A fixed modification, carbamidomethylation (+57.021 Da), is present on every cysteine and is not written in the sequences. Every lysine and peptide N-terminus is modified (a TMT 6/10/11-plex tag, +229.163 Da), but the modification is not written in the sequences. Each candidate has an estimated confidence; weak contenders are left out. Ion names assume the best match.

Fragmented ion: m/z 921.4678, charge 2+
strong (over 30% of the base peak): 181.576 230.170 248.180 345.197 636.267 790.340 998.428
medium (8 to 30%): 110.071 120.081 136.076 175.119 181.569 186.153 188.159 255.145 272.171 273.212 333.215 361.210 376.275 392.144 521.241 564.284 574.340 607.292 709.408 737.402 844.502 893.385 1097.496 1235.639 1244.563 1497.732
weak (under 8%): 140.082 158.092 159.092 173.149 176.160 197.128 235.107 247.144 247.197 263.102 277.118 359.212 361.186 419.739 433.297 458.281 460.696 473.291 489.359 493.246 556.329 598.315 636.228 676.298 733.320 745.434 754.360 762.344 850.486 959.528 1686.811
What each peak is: 120.081 (immonium F); 158.092 (y(1)-NH3); 175.119 (y(1)); 230.170 (cleaved tag); 255.145 (y(2)-NH3); 272.171 (y(2)); 345.197 (b(1)); 361.186 (int(FVN)); 392.144 (int(DFE)); 607.292 (b(3)); 745.434 (y(6)); 754.360 (b(4)); 844.502 (y(7)); 959.528 (y(8)); 998.428 (b(6)); 1097.496 (b(7)); 1235.639 (y(10)); 1244.563 (b(8)); 1497.732 (y(12))
Shortlist:
1. N[Deamidated]FDFEDVFVNIPR (prob. 99%)
Modifications: deamidation on N1; Elemental formula: C83[13C]4H125N18[15N]O25; Monoisotopic mass: 1840.9199 Da; Backbone bonds with an ion: 9 of 12; Organism: Mus musculus; Precursor neutral mass: 1840.921 Da; Order not shown by the fragments: F2-D3, V9-I11

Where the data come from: Origin (species): Mus musculus. Sample conditions: strain: C57BL/6J background; material: hippocampus; time: postnatal day 20; extract: total proteome (phospho-enrichment flow-through), high-pH reversed-phase fraction; tmt mix: 5 control and 5 Ndr1/2 double knockout hippocampi; fraction: high-pH fraction 4. The protein sample was treated with trypsin for digestion. The instrument was Orbitrap Eclipse, and the fragmentation method was HCD.